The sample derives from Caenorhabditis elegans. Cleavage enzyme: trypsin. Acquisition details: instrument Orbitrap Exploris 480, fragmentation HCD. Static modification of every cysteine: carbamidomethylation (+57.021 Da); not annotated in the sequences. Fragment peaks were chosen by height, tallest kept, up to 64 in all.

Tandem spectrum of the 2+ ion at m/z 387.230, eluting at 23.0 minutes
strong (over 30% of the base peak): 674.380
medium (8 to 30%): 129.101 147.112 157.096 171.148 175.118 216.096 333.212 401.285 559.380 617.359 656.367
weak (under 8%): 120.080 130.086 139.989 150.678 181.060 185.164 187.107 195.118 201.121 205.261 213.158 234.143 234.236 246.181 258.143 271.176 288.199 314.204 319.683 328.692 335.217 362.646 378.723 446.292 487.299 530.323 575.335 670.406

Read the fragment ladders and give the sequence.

The precursor is at m/z 387.230, its charge is 2+, and its neutral mass is 772.445 Da.

y ladder from the C-terminus, baseline water + proton = 19.018:
y1 175.118: +156.100 = R
y2 288.199: +113.081 = L/I
y3 401.285: +113.086 = L/I
y4 530.323: +129.038 = E
y5 617.359: +87.036 = S
y6 674.380: +57.021 = G
Intact peptide (MH+) less the final y ion: 99.07 = V

For the matched peptide, VGSELLR, the calculated mass is 772.444 Da. These steps cannot tell L from I.

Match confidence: 95%
Could also be: VGSELIR [5%]
Matched peaks (first sequence): a2 = 129.101, b2 = 157.096, y1 = 175.118, y2-NH3 = 271.176, y2 = 288.199, y6-H2O 2+ = 328.692, y3 = 401.285, y4 = 530.323, y5 = 617.359, y6-H2O = 656.367, y6 = 674.380